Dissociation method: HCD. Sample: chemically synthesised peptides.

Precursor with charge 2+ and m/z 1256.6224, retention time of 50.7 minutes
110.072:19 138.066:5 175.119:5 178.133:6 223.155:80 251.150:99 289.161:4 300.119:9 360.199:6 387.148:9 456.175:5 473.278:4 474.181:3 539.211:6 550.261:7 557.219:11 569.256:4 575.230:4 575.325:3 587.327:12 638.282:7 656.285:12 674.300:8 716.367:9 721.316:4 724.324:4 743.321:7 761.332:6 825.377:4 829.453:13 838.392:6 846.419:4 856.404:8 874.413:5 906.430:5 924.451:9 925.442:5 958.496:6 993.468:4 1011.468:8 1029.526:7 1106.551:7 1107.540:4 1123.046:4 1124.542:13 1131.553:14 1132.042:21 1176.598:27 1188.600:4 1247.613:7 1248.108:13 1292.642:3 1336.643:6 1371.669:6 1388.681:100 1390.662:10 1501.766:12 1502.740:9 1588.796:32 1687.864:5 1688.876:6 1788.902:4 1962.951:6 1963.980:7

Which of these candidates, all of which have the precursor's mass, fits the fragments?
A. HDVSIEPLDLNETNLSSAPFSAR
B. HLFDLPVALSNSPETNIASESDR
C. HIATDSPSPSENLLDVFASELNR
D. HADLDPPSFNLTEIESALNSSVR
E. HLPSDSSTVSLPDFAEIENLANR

The answer is E, HLPSDSSTVSLPDFAEIENLANR.

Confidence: very high
Peak assignments:
  110.072 immonium H
  175.119 y1
  223.155 a2
  251.150 b2
  289.161 y2
  300.119 int(PSD)
  360.199 y3
  387.148 int(PSDS)
  473.278 y4
  474.181 int(PSDSS)
  550.261 b5
  575.230 int(PSDSST)
  587.327 y5
  716.367 y6
  724.324 b7
  825.377 b8
  829.453 y7
  906.430 b9-H2O
  924.451 b9
  958.496 y8
  993.468 b10-H2O
  1011.468 b10
  1029.526 y9
  1106.551 b11-H2O
  1123.046 y21-NH3 2+
  1124.542 b11
  1131.553 y21 2+
  1176.598 y10
  1247.613 parent-H2O 2+
  1248.108 parent-NH3 2+
  1336.643 b13
  1371.669 y12-NH3
  1388.681 y12
  1501.766 y13
  1588.796 y14
  1687.864 y15
  1688.876 y15 iso1
  1788.902 y16
  1962.951 y18